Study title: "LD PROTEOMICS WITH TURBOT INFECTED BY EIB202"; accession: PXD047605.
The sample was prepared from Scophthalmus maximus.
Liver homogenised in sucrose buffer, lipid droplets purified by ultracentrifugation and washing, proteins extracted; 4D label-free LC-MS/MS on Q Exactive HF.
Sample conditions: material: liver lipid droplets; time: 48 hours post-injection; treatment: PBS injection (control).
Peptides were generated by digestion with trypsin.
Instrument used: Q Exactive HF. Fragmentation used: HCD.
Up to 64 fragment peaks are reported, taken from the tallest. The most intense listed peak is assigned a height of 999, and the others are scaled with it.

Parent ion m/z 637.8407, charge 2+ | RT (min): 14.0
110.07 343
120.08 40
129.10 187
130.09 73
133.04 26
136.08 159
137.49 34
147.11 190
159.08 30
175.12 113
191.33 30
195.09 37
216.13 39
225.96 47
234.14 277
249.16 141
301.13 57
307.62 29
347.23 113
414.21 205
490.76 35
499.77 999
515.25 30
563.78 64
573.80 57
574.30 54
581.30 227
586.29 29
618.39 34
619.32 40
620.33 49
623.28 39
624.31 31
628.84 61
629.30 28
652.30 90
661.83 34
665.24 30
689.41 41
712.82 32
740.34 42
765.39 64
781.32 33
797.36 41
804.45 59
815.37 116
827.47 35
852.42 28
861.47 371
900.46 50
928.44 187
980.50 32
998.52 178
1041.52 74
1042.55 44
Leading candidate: IYHGDATGIISK
Estimated probability: 99%
Modifications: none | Molecular formula: C57H91N15O18 | Monoisotopic mass: 1273.6667 Da | Mass error: +0.2 ppm | Explained intensity: 77% | Specificity: one end was not made by the enzyme | Residues whose order the peaks leave open: D5-A6, T7-G8
Ion assignments: 110.07 (immonium H), 129.10 (y1-H2O), 130.09 (y1-NH3), 136.08 (immonium Y), 147.11 (y1), 159.08 (int. TG), 195.09 (int. HG), 216.13 (y2-H2O), 234.14 (y2), 249.16 (a2), 301.13 (int. YH), 347.23 (y3), 414.21 (b3), 490.76 (y10-H2O²⁺), 499.77 (y10²⁺), 581.30 (y11²⁺), 618.39 (y6), 628.84 (precursor-H2O²⁺), 740.34 (b7-H2O), 797.36 (b8-H2O), 804.45 (y8), 815.37 (b8), 861.47 (y9), 900.46 (a9), 928.44 (b9), 998.52 (y10)